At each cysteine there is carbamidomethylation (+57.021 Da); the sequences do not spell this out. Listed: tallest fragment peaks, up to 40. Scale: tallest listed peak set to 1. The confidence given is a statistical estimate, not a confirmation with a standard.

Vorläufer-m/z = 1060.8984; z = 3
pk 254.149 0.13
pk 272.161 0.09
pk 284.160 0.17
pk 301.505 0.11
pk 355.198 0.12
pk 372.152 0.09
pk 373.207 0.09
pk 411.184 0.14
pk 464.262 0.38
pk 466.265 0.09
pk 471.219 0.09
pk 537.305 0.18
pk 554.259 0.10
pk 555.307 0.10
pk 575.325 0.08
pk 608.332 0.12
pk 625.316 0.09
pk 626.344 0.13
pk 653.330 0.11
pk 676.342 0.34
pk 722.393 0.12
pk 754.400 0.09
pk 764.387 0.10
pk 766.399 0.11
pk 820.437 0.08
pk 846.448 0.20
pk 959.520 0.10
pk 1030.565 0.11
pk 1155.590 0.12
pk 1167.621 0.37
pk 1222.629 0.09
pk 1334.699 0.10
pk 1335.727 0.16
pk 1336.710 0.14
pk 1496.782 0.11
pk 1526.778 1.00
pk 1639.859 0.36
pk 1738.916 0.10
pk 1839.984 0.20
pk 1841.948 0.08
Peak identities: 464.26 [y4] | 676.34 [y6] | 846.45 [y8] | 959.52 [y9] | 1030.57 [y10] | 1167.62 [y11] | 1526.78 [y14] | 1639.86 [y15] | 820.44 [y15(2+)] | 1738.92 [y16] | 1839.98 [y17] | 1155.59 [y23(2+)] | 373.21 [b4] | 284.16 [b3-18] | 355.20 [b4-18] | 555.31 [b6-18] | 626.34 [b7-18] | 754.40 [b9-18] | 254.15 [int(TVA-18)] | 272.16 [int(TVA)]
Putative peptide: TTVASLAAGVGGADAVTVLPFDHALGLPDAFAR (confidence 90%)
Modifications: none | Formula: C143H226N38O44 | Calculated monoisotopic mass: 3179.6615 Da | Matched intensity: 66% | Bond coverage: 12 of 32 | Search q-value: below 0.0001 | Species: Streptomyces peucetius | Residues whose order the peaks leave open: T1-A4, S5-V10, G11-V16, P20-D22, G26-L27, P28-D29, A30-R33

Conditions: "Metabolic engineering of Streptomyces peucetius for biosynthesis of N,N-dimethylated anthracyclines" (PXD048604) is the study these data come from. Sample origin: Streptomyces peucetius subsp. caesius. The peptides come from proteins digested with trypsin. Spectra were acquired by HCD fragmentation; the instrument was Q Exactive HF.